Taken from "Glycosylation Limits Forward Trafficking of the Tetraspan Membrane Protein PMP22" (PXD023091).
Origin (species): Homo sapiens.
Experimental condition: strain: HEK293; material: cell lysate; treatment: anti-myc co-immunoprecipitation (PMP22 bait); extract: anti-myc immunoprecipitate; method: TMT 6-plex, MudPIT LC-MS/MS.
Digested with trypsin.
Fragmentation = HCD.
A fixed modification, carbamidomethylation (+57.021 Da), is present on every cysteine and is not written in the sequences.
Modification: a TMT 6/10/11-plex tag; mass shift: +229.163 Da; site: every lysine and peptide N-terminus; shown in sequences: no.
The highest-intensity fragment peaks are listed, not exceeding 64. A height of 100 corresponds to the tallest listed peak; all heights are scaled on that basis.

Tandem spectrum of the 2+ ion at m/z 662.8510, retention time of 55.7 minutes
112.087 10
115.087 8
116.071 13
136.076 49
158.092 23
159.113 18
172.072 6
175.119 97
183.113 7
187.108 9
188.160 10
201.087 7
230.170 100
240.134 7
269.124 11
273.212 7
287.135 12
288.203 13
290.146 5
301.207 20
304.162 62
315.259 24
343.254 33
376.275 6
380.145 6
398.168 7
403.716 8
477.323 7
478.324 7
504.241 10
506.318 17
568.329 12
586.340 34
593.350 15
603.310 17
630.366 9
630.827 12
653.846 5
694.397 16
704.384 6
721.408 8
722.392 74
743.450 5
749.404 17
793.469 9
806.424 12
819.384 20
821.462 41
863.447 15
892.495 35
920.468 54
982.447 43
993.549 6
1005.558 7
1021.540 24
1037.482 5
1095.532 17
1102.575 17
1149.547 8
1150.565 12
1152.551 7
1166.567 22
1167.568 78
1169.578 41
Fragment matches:
m/z 112.09: immonium R-17
m/z 136.08: immonium Y
m/z 158.09: y1-17
m/z 175.12: y1
m/z 201.09: int AE
m/z 230.17: intact tag
m/z 287.14: y2-17
m/z 304.16: y2
m/z 315.26: a1
m/z 343.25: b1
m/z 380.15: int YSE
m/z 478.32: a2
m/z 504.24: y4
m/z 506.32: b2
m/z 593.35: b3
m/z 603.31: y5
m/z 653.85: parent-18^2+
m/z 694.40: a4
m/z 704.38: b4-18
m/z 722.39: b4
m/z 793.47: a5
m/z 819.38: y7
m/z 821.46: b5
m/z 892.50: b6
m/z 982.45: y8
m/z 993.55: a7
m/z 1021.54: b7
Likeliest peptide: LYSEVAEER [very strong, 99%]
PTMs: only the fixed ones
Theoretical neutral mass: 1323.6873 Da
Precursor mass error: +0.1 ppm
Cleavages seen: 8 of 8
Protein match: Centrosomal protein of 131 kDa (CEP131, Q9UPN4)
Taxon: Homo sapiens
Neutral mass: 1323.687 Da
Order taken from the database: none